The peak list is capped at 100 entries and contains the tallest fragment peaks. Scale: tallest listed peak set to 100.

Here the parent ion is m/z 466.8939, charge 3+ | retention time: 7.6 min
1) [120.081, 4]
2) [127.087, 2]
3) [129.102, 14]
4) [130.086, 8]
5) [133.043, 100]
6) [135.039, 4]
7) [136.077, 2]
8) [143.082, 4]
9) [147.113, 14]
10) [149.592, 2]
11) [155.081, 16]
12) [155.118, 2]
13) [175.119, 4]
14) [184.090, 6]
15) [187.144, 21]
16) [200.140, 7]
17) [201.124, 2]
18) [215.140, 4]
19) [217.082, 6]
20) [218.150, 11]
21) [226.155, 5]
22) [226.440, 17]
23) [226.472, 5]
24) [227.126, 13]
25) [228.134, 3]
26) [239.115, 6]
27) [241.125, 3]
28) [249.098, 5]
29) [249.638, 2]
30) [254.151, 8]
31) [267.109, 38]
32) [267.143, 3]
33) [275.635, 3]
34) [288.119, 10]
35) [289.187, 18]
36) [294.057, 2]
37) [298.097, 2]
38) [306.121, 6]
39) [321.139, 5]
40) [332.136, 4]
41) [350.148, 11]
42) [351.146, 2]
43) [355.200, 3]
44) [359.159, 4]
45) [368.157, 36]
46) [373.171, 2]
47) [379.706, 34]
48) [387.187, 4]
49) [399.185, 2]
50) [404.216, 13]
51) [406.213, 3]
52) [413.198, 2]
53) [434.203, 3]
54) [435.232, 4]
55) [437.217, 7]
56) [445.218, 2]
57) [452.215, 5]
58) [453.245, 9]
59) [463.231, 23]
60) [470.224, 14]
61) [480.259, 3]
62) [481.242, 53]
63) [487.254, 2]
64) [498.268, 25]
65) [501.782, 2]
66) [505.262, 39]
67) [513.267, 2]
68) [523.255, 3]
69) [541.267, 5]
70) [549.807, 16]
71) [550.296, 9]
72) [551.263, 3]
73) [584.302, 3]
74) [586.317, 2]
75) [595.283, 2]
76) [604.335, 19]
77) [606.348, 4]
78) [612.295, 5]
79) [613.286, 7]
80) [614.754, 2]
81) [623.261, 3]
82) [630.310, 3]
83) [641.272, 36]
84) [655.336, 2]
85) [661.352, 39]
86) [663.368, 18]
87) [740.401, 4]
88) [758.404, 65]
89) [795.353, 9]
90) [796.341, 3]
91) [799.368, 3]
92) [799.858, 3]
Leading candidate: HETLC(+57.02)PGVTDAAK [99%]
Monoisotopic mass: 1397.6609 Da | Precursor mass error: -0.7 ppm | Explained intensity: 76% | Backbone bonds with an ion: 11 of 12 | From protein: Collagen alpha-3(VI) chain (COL6A3, P12111) | Taxon: Homo sapiens | Neutral mass: 1397.660 Da | Order not shown by the fragments: H1-E2
Fragment annotation: 147.11 [y1] | 218.15 [y2] | 289.19 [y3] | 404.22 [y4] | 505.26 [y5] | 604.34 [y6] | 661.35 [y7] | 758.40 [y8] | 379.71 [y8 2+] | 267.11 [b2] | 368.16 [b3] | 481.24 [b4] | 241.13 [b4 2+] | 641.27 [b5] | 321.14 [b5 2+] | 795.35 [b7] | 129.10 [y1-H2O] | 130.09 [y1-NH3] | 200.14 [y2-H2O] | 201.12 [y2-NH3] | 387.19 [y4-NH3] | 487.25 [y5-H2O] | 586.32 [y6-H2O] | 740.40 [y8-H2O] | 249.10 [b2-H2O] | 350.15 [b3-H2O] | 463.23 [b4-H2O] | 623.26 [b5-H2O] | 239.12 [a2] | 453.25 [a4] | 127.09 [internal PG-CO] | 143.08 [internal AA] | 155.08 [internal PG] | 187.14 [internal TL-CO] | 215.14 [internal TL] | 217.08 [internal TD] | 254.15 [internal PGV] | 288.12 [internal TDA] | 355.20 [internal PGVT] | 359.16 [internal TDAA] | 373.17 [internal GVTD] | 470.22 [internal PGVTD] | 541.27 [internal PGVTDA] | 133.04 [imm. C(cam)]

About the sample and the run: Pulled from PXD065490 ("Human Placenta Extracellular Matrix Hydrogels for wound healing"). Sample species: Homo sapiens. Placental ECM proteins extracted, trypsin digested, C18 desalted; label-free reverse-phase nanoLC (Vanquish Neo) on Orbitrap Exploris 480 with FAIMS Pro. The protease used was trypsin. The spectra were recorded on Orbitrap Exploris 480.